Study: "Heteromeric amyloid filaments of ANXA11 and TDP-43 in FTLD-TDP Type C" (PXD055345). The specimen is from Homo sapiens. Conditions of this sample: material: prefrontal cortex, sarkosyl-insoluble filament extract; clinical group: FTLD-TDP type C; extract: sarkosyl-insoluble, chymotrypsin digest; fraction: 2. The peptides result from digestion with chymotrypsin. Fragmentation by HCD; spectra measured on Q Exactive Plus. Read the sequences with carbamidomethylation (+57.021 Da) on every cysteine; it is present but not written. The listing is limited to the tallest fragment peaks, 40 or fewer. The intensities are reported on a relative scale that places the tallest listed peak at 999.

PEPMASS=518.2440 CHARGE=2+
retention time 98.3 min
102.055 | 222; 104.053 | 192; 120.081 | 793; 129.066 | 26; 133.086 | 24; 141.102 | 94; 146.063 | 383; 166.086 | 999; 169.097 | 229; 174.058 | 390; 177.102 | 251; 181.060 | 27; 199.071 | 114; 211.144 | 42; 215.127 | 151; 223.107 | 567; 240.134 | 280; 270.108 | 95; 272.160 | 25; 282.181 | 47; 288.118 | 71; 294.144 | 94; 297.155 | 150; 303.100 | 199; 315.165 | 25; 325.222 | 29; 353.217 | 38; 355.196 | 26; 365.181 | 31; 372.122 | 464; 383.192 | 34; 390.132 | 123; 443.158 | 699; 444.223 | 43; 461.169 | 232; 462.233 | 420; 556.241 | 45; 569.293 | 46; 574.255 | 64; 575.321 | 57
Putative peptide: (ac)-MESALPAAGF, near certain, 99%
Calculated monoisotopic mass: 1034.4743 Da; Precursor mass error: -0.8 ppm; Bond coverage: 9 of 9; Protein: Very-long-chain 3-oxoacyl-CoA reductase (HSD17B12, Q53GQ0); Position in protein: 1-10; Taxon: Homo sapiens; Measured neutral mass: 1034.473 Da; Order taken from the database: none
Peak assignments:
- 102.055: imm E
- 104.053: imm M
- 120.081: imm F
- 129.066: internal AG
- 141.102: internal PA-CO
- 146.063: a1
- 166.086: y1
- 169.097: internal PA
- 174.058: b1
- 211.144: internal LP
- 223.107: y2
- 240.134: internal PAA
- 270.108: internal ESA-H2O
- 272.160: internal SAL
- 282.181: internal ALP
- 288.118: internal ESA
- 294.144: y3
- 297.155: internal PAAG
- 303.100: b2
- 353.217: internal ALPA
- 365.181: y4
- 372.122: b3-H2O
- 390.132: b3
- 443.158: b4-H2O
- 461.169: b4
- 462.233: y5
- 556.241: b5-H2O
- 574.255: b5
- 575.321: y6